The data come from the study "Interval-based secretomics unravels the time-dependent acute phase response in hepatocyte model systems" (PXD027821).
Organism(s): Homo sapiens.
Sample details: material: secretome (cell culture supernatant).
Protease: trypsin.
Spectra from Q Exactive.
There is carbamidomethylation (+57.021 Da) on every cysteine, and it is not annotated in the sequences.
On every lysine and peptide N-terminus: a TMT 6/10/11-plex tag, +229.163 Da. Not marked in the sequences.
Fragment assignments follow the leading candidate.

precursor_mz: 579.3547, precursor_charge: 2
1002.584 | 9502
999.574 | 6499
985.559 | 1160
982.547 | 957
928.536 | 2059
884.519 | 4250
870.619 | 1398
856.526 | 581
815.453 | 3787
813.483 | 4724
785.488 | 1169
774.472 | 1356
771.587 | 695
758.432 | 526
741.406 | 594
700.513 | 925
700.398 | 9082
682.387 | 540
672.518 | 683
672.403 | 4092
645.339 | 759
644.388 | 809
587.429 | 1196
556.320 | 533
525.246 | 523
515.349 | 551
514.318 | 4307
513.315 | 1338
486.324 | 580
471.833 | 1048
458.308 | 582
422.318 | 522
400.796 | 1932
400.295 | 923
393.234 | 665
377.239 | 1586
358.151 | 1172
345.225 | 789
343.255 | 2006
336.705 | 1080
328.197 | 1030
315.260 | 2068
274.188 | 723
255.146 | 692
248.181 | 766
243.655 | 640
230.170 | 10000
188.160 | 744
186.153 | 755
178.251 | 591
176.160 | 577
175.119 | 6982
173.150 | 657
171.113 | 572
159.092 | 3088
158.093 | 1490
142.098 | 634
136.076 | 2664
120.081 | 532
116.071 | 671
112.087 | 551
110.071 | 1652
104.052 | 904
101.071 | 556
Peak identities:
  175.119 y(1)
  274.188 y(2)
  345.225 y(3)
  458.308 y(4)
  644.388 y(5)
  758.432 y(6)
  815.453 y(7)
  343.255 b(1)
  514.318 b(3)
  700.398 b(4)
  813.483 b(5)
  884.519 b(6)
  158.093 y(1)-NH3
  328.197 y(3)-NH3
  741.406 y(6)-NH3
  682.387 b(4)-H2O
  315.260 a(1)
  486.324 a(3)
  672.403 a(4)
  785.488 a(5)
  856.526 a(6)
  171.113 internal AV
  358.151 internal GNW
  112.087 immonium R-NH3
  159.092 immonium W
  230.170 tag ion
Proposed peptides:
1. LGNWLAVR, near certain
Mods: only the fixed ones
Molecular formula: C51[13C]4H89N14[15N]O12
Precursor error: +2.5 ppm
Explained intensity: 56%
From protein: Tight junction protein 2 (TJP2, Q9UDY2)
Taxon: Homo sapiens
Precursor neutral mass: 1156.695 Da
Residues whose order the peaks leave open: none